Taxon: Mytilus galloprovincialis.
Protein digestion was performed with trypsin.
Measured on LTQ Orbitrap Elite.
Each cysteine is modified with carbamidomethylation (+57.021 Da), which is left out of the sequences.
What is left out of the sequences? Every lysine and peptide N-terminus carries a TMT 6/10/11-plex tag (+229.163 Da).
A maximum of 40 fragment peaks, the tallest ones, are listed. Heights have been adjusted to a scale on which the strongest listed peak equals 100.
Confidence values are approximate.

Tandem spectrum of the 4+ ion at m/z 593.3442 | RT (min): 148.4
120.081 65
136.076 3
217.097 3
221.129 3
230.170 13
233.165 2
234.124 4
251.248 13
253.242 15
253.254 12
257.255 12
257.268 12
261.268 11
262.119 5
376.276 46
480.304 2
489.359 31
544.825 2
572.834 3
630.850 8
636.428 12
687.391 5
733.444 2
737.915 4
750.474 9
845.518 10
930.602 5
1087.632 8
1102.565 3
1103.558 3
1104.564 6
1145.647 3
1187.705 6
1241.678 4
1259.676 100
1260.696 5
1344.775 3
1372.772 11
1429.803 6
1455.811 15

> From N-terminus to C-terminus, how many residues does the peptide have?
Residue count: 14.

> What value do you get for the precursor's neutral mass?
By the relation M = (m/z − 1.00728) × 4, M is 2369.348 Da.

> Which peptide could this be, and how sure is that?
KEEIEGDLTFNFIK (99%)

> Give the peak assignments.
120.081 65 imm F
136.076 3 ?
217.097 3 ?
221.129 3 ?
230.170 13 whole tag
233.165 2 ?
234.124 4 internal-FN-CO
251.248 13 ?
253.242 15 ?
253.254 12 ?
257.255 12 ?
257.268 12 ?
261.268 11 ?
262.119 5 internal-FN
376.276 46 y1
480.304 2 ?
489.359 31 y2
544.825 2 ?
572.834 3 b6++
630.850 8 ?
636.428 12 y3
687.391 5 ?
733.444 2 y4-NH3
737.915 4 ?
750.474 9 y4
845.518 10 b3
930.602 5 ?
1087.632 8 b5
1102.565 3 ?
1103.558 3 ?
1104.564 6 ?
1145.647 3 ?
1187.705 6 ?
1241.678 4 b7-H2O
1259.676 100 b7
1260.696 5 ?
1344.775 3 a8
1372.772 11 b8
1429.803 6 ?
1455.811 15 b9-H2O